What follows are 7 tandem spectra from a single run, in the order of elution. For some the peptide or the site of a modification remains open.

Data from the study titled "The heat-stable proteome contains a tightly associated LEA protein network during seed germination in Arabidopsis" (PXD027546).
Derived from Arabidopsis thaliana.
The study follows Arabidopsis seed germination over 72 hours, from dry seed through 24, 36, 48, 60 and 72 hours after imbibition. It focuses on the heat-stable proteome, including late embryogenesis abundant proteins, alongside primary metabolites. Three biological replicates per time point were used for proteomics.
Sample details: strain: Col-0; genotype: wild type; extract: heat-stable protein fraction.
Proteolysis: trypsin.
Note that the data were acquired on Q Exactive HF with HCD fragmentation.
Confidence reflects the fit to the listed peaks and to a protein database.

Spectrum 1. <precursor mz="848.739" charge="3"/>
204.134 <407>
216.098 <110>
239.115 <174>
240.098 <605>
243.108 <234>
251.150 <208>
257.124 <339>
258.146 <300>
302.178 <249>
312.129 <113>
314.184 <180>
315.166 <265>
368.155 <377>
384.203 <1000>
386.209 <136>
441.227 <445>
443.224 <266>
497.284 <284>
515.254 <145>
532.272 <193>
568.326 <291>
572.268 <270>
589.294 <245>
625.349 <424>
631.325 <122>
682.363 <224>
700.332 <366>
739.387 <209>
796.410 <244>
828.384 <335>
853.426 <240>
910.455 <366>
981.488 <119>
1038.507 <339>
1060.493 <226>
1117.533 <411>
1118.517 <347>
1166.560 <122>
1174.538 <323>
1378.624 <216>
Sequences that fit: {"VFHLAGNNQQGGFGGSQQQQEQK[+57.0215]": "possible", "VFHLAGNNQQGGFGGSQQQQE[+57.0215]QK": "unlikely"}
Fragment assignments (first sequence):
204.134 <407> (y1)
216.098 <110> (internal-SQ)
239.115 <174> (unknown)
240.098 <605> (unknown)
243.108 <234> (internal-NQ)
251.150 <208> (internal-HL)
257.124 <339> (internal-QQ)
258.146 <300> (unknown)
302.178 <249> (unknown)
312.129 <113> (unknown)
314.184 <180> (y2-H2O)
315.166 <265> (y2-NH3)
368.155 <377> (unknown)
384.203 <1000> (b3)
386.209 <136> (unknown)
441.227 <445> (unknown)
443.224 <266> (y3-H2O)
497.284 <284> (b4)
515.254 <145> (unknown)
532.272 <193> (unknown)
568.326 <291> (b5)
572.268 <270> (y4-NH3)
589.294 <245> (y4)
625.349 <424> (b6)
631.325 <122> (unknown)
682.363 <224> (unknown)
700.332 <366> (y5-NH3)
739.387 <209> (b7)
796.410 <244> (unknown)
828.384 <335> (y6-NH3)
853.426 <240> (b8)
910.455 <366> (unknown)
981.488 <119> (b9)
1038.507 <339> (unknown)
1060.493 <226> (y8)
1117.533 <411> (y9)
1118.517 <347> (unknown)
1166.560 <122> (b11)
1174.538 <323> (y10)
1378.624 <216> (y12)

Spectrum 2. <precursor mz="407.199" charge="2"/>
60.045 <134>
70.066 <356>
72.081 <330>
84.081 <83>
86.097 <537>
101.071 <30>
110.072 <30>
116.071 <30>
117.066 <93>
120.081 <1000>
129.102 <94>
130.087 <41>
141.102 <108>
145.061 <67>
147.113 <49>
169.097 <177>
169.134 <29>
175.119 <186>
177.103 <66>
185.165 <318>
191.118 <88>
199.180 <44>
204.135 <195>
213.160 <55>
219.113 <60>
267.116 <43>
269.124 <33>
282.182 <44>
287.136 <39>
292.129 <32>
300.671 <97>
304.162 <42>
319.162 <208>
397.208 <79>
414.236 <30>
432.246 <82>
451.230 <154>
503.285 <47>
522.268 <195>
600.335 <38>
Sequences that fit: {"SGFAFER": "confident"}
Modifications: none
Monoisotopic mass: 812.3817 Da
Fragment assignments:
60.045 <134> (a1)
70.066 <356> (unknown)
72.081 <330> (unknown)
84.081 <83> (unknown)
86.097 <537> (unknown)
101.071 <30> (unknown)
110.072 <30> (unknown)
116.071 <30> (unknown)
117.066 <93> (a2)
120.081 <1000> (Imm-F)
129.102 <94> (unknown)
130.087 <41> (unknown)
141.102 <108> (unknown)
145.061 <67> (b2)
147.113 <49> (unknown)
169.097 <177> (unknown)
169.134 <29> (unknown)
175.119 <186> (y1)
177.103 <66> (unknown)
185.165 <318> (unknown)
191.118 <88> (unknown)
199.180 <44> (unknown)
204.135 <195> (unknown)
213.160 <55> (unknown)
219.113 <60> (unknown)
267.116 <43> (unknown)
269.124 <33> (unknown)
282.182 <44> (unknown)
287.136 <39> (y2-NH3)
292.129 <32> (b3)
300.671 <97> (unknown)
304.162 <42> (y2)
319.162 <208> (unknown)
397.208 <79> (unknown)
414.236 <30> (unknown)
432.246 <82> (unknown)
451.230 <154> (y3)
503.285 <47> (unknown)
522.268 <195> (y4)
600.335 <38> (unknown)

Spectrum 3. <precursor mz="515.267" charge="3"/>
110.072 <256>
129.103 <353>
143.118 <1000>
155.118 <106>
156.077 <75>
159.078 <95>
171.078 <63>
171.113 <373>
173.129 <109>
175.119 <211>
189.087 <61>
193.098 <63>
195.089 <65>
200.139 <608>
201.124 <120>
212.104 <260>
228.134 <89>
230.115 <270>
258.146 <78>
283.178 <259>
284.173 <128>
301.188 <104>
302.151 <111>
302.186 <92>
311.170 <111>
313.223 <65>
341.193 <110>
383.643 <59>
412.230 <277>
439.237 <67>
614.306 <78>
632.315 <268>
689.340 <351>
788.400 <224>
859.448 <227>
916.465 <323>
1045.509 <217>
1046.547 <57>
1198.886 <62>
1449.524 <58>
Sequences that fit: none found

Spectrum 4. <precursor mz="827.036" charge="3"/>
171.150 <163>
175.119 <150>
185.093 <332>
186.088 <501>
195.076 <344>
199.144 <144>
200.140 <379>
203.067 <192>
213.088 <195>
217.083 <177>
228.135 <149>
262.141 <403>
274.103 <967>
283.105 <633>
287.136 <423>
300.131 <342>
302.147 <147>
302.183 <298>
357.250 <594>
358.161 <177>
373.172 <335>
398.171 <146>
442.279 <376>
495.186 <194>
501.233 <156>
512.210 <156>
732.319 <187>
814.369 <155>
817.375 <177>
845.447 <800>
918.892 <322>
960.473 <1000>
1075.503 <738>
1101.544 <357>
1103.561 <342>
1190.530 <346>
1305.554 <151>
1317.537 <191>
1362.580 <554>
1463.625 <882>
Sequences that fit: {"ETGQNISDAVTGDDDDGRIQEDK via the M+1 peak": "probable"}
Modifications: none
Monoisotopic mass: 2477.0790 Da
Fragment assignments:
171.150 <163> (unknown)
175.119 <150> (unknown)
185.093 <332> (unknown)
186.088 <501> (internal-GQ)
195.076 <344> (unknown)
199.144 <144> (unknown)
200.140 <379> (internal-NI-CO)
203.067 <192> (internal-SD)
213.088 <195> (b2-H2O)
217.083 <177> (unknown)
228.135 <149> (internal-NI)
262.141 <403> (y2)
274.103 <967> (internal-SDA)
283.105 <633> (unknown)
287.136 <423> (internal-TGQ)
300.131 <342> (internal-GQN)
302.147 <147> (unknown)
302.183 <298> (unknown)
357.250 <594> (unknown)
358.161 <177> (unknown)
373.172 <335> (y3-H2O)
398.171 <146> (b4-H2O)
442.279 <376> (unknown)
495.186 <194> (unknown)
501.233 <156> (y4-H2O)
512.210 <156> (b5-H2O)
732.319 <187> (y13++)
814.369 <155> (unknown)
817.375 <177> (y15++)
845.447 <800> (y7)
918.892 <322> (unknown)
960.473 <1000> (y8)
1075.503 <738> (y9)
1101.544 <357> (unknown)
1103.561 <342> (unknown)
1190.530 <346> (y10)
1305.554 <151> (y11)
1317.537 <191> (unknown)
1362.580 <554> (y12)
1463.625 <882> (y13)

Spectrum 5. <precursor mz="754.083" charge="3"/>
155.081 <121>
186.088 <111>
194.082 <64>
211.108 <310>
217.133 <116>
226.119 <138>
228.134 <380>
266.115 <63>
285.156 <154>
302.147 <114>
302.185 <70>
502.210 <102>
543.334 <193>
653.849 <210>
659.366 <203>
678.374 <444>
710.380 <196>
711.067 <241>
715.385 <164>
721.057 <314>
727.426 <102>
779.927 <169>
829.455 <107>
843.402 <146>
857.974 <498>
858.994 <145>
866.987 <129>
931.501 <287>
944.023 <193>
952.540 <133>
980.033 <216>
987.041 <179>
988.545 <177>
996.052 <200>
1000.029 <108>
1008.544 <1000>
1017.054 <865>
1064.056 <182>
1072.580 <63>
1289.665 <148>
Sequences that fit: {"VQGPFGVIRPPLRGQRPQEE": "probable"}
Modifications: none
Monoisotopic mass: 2259.2236 Da
Fragment assignments:
155.081 <121> (internal-GP)
186.088 <111> (internal-QG)
194.082 <64> (unknown)
211.108 <310> (b2-NH3)
217.133 <116> (unknown)
226.119 <138> (internal-PQ)
228.134 <380> (b2)
266.115 <63> (unknown)
285.156 <154> (b3)
302.147 <114> (unknown)
302.185 <70> (unknown)
502.210 <102> (y4)
543.334 <193> (unknown)
653.849 <210> (y11++)
659.366 <203> (y17+++)
678.374 <444> (y18+++)
710.380 <196> (unknown)
711.067 <241> (unknown)
715.385 <164> (unknown)
721.057 <314> (y19+++)
727.426 <102> (unknown)
779.927 <169> (y13-NH3++)
829.455 <107> (y14-NH3++)
843.402 <146> (y7)
857.974 <498> (y15-NH3++)
858.994 <145> (unknown)
866.987 <129> (unknown)
931.501 <287> (y16-NH3++)
944.023 <193> (unknown)
952.540 <133> (unknown)
980.033 <216> (y17-NH3++)
987.041 <179> (unknown)
988.545 <177> (y17++)
996.052 <200> (unknown)
1000.029 <108> (unknown)
1008.544 <1000> (y18-NH3++)
1017.054 <865> (y18++)
1064.056 <182> (unknown)
1072.580 <63> (y19-NH3++)
1289.665 <148> (y11-NH3)

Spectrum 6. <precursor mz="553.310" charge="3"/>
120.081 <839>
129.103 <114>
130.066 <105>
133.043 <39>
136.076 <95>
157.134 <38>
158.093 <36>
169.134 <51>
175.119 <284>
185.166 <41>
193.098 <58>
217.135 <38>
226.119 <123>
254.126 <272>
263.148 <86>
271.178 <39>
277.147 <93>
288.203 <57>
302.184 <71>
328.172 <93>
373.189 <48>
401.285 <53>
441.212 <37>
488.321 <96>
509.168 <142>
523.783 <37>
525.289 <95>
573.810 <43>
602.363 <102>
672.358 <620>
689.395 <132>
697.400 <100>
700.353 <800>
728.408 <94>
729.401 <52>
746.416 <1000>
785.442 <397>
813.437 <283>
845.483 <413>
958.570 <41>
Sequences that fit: {"[+57.0215]-NRPQFLVGSNSLLR": "likely"}
Fragment assignments:
120.081 <839> (Imm-F)
129.103 <114> (unknown)
130.066 <105> (unknown)
133.043 <39> (unknown)
136.076 <95> (unknown)
157.134 <38> (unknown)
158.093 <36> (y1-NH3)
169.134 <51> (unknown)
175.119 <284> (y1)
185.166 <41> (unknown)
193.098 <58> (unknown)
217.135 <38> (unknown)
226.119 <123> (internal-PQ)
254.126 <272> (unknown)
263.148 <86> (unknown)
271.178 <39> (y2-NH3)
277.147 <93> (b4++)
288.203 <57> (y2)
302.184 <71> (unknown)
328.172 <93> (b2)
373.189 <48> (internal-PQF)
401.285 <53> (y3)
441.212 <37> (unknown)
488.321 <96> (y4)
509.168 <142> (unknown)
523.783 <37> (unknown)
525.289 <95> (unknown)
573.810 <43> (unknown)
602.363 <102> (y5)
672.358 <620> (a5)
689.395 <132> (y6)
697.400 <100> (unknown)
700.353 <800> (b5)
728.408 <94> (y7-H2O)
729.401 <52> (unknown)
746.416 <1000> (y7)
785.442 <397> (a6)
813.437 <283> (b6)
845.483 <413> (y8)
958.570 <41> (y9)

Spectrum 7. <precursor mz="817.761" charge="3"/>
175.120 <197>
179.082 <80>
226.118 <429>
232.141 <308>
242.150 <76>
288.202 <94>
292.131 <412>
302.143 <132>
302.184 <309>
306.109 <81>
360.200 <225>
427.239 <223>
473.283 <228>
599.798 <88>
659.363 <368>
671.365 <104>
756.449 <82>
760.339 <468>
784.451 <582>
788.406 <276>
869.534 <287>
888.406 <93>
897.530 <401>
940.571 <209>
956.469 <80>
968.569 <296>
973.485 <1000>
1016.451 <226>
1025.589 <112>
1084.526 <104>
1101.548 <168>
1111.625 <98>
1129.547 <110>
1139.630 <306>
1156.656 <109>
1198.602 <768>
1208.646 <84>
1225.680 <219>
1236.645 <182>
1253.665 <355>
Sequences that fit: {"[+43.0058]-NLRPFLIAGNNPQGQEWLQGR": "likely"}
Fragment assignments:
175.120 <197> (y1)
179.082 <80> (unknown)
226.118 <429> (internal-PQ)
232.141 <308> (y2)
242.150 <76> (internal-LQ)
288.202 <94> (unknown)
292.131 <412> (unknown)
302.143 <132> (unknown)
302.184 <309> (unknown)
306.109 <81> (unknown)
360.200 <225> (y3)
427.239 <223> (b3)
473.283 <228> (y4)
599.798 <88> (y10++)
659.363 <368> (y5)
671.365 <104> (b5)
756.449 <82> (a6)
760.339 <468> (unknown)
784.451 <582> (b6)
788.406 <276> (y6)
869.534 <287> (a7)
888.406 <93> (unknown)
897.530 <401> (b7)
940.571 <209> (a8)
956.469 <80> (y8-NH3)
968.569 <296> (b8)
973.485 <1000> (y8)
1016.451 <226> (unknown)
1025.589 <112> (b9)
1084.526 <104> (y9-NH3)
1101.548 <168> (y9)
1111.625 <98> (unknown)
1129.547 <110> (unknown)
1139.630 <306> (b10)
1156.656 <109> (unknown)
1198.602 <768> (y10)
1208.646 <84> (unknown)
1225.680 <219> (a11)
1236.645 <182> (b11-NH3)
1253.665 <355> (b11)